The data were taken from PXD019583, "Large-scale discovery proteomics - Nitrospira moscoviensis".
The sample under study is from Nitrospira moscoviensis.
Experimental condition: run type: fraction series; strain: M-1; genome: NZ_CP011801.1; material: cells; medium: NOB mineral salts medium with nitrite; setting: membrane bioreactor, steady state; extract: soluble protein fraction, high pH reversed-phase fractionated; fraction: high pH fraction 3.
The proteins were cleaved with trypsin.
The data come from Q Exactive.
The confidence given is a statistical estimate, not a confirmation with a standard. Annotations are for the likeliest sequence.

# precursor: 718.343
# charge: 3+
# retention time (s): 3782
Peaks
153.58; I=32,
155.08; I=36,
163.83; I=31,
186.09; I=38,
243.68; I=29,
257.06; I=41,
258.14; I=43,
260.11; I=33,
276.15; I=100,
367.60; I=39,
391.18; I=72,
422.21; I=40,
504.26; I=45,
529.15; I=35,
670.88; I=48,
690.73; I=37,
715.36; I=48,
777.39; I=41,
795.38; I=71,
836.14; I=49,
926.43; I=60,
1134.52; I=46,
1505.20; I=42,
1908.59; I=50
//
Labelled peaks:
m/z 276.15: y2 +EK
m/z 391.18: y3 +N(+0.98)
m/z 504.26: y4 +L
m/z 795.38: y7 +GAY
m/z 926.43: y8 +M
m/z 258.14: b5^2
m/z 715.36: b7 +EA
m/z 422.21: b8^2 +Q
m/z 777.39: y7-H2O
m/z 186.09: internal-GQ
m/z 260.11: internal-QM
Rank 1: GTLKDEAQAGAGQMGAYLN(+0.98)EK [90%]
PTMs: deamidation on N19; Monoisotopic mass: 2152.0106 Da; Bond coverage: 8 of 20; Protein's organism: Nitrospira moscoviensis